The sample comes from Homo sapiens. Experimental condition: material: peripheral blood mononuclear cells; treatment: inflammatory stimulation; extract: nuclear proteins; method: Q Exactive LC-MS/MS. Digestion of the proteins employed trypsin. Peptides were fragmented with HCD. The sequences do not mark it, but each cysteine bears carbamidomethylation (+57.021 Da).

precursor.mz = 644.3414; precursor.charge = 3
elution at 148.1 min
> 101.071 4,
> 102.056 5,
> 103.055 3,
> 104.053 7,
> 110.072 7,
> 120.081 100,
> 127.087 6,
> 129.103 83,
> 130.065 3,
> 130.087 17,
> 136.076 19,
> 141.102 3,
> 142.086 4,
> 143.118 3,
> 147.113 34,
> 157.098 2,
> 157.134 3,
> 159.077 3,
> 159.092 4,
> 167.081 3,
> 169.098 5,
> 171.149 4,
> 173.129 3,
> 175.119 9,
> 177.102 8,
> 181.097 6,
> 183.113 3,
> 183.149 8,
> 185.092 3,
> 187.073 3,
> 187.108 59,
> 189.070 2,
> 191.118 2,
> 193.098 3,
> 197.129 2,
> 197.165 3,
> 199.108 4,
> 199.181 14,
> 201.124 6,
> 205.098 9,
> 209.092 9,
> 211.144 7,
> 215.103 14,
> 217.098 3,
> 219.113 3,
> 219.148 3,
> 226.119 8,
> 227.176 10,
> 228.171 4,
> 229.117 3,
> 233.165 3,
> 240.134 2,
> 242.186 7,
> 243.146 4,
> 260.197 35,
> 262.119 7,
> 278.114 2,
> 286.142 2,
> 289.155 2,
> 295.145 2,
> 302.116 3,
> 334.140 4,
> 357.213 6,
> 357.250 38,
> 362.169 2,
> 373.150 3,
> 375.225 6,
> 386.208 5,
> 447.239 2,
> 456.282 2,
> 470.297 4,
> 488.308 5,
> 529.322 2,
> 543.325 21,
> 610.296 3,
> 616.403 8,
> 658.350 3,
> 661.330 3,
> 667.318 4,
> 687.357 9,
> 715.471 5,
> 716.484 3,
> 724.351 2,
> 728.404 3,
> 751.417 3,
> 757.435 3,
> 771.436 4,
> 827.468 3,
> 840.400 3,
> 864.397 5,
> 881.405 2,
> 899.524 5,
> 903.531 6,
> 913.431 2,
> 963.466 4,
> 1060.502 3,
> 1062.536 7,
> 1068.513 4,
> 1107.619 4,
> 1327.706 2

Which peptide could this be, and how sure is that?
DVFNKGYGFGMVKIDLK
How sure: very strong

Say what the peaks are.
104.053 imm(M) | 120.081 imm(F) | 129.103 y(1)-H2O | 130.087 y(1)-NH3 | 136.076 imm(Y) | 147.113 y(1) | 177.102 internal GF-CO | 187.108 a(2) | 189.070 internal GM | 201.124 internal ID-CO | 205.098 internal GF | 215.103 b(2) | 228.171 internal VK | 229.117 internal ID | 242.186 y(2)-H2O | 243.146 internal NK | 260.197 y(2) | 262.119 internal FN | 278.114 internal GYG | 357.213 y(3)-H2O | 362.169 b(3) | 375.225 y(3) | 456.282 internal VKID | 470.297 y(4)-H2O | 488.308 y(4) | 616.403 y(5) | 661.330 b(6) | 715.471 y(6) | 728.404 y(13) 2+ | 864.397 b(8)-NH3 | 903.531 y(8) | 1107.619 y(10) | 1327.706 y(12)

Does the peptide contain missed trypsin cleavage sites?
The count is 2, after K5 and K13.

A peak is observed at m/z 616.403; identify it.
Identity of m/z 616.403: y(5) - the last 5 residues (KIDLK), charge 1+.

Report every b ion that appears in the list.
b2, b3 and b6.